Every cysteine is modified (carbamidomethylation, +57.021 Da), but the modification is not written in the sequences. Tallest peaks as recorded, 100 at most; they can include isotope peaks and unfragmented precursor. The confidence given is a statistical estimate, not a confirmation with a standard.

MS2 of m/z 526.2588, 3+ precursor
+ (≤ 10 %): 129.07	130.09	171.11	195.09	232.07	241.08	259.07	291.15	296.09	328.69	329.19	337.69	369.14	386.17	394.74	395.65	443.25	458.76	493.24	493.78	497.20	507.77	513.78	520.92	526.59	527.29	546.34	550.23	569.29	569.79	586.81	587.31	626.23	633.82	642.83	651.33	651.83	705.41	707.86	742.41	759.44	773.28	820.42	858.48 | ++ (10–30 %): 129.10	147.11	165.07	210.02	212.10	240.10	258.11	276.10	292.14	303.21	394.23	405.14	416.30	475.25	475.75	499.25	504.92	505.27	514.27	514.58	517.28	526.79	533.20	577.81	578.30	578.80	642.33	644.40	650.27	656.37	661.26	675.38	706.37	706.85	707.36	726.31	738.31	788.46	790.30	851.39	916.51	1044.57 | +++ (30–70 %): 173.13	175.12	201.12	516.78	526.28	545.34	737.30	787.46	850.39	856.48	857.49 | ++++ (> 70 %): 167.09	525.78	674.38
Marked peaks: 175.12 y1 +R, 303.21 y2 +K, 416.30 y3 +L, 545.34 y4 +E, 674.38 y5 +E, 337.69 y5^2, 787.46 y6 +I, 394.23 y6^2, 916.51 y7 +E, 458.76 y7^2, 1044.57 y8 +Q, 586.81 y9^2 +Q, 651.33 y10^2 +E, 276.10 b2 +M[Oxidation]Q, 405.14 b3 +E, 533.20 b4 +Q, 661.26 b5 +Q, 790.30 b6 +E, 656.37 y5-18, 328.69 y5-18^2, 513.78 y8-18^2, 514.27 y8-17^2, 577.81 y9-18^2, 578.30 y9-17^2, 642.33 y10-18^2, 706.85 y11-17^2, 212.10 b2-64, 259.07 b2-17, 726.31 b6-64, 504.92 precursor-64^3, 386.17 int QEQ, 499.25 int QQEI, 329.19 y5-18^2 isotope, 394.74 y6^2 isotope, 546.34 y4 isotope, 578.80 y9-17^2 isotope, 587.31 y9^2 isotope, 642.83 y10-18^2 isotope, 651.83 y10^2 isotope, 675.38 y5 isotope, 707.36 y11-17^2 isotope, 707.86 y11-17^2 2nd isotope, 788.46 y6 isotope
Top hit: M[Oxidation]QEQQEIEELKR, 99%
Modified residues: oxidation on M1
Mass error: -1.1 ppm
Share of listed intensity explained: 40%
Bond coverage: 10 of 11
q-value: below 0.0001
Protein match: RRM domain-containing protein (rbm-25, H2L2D0)
Order taken from the database: M1-Q2

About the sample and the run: This one is from Caenorhabditis elegans. Conditions of this sample: material: embryos; treatment: heat stress (26 °C); extract: GFP-Trap immunoprecipitation. Digested with trypsin. The instrument in this experiment was Orbitrap Exploris 480; ions were fragmented by HCD.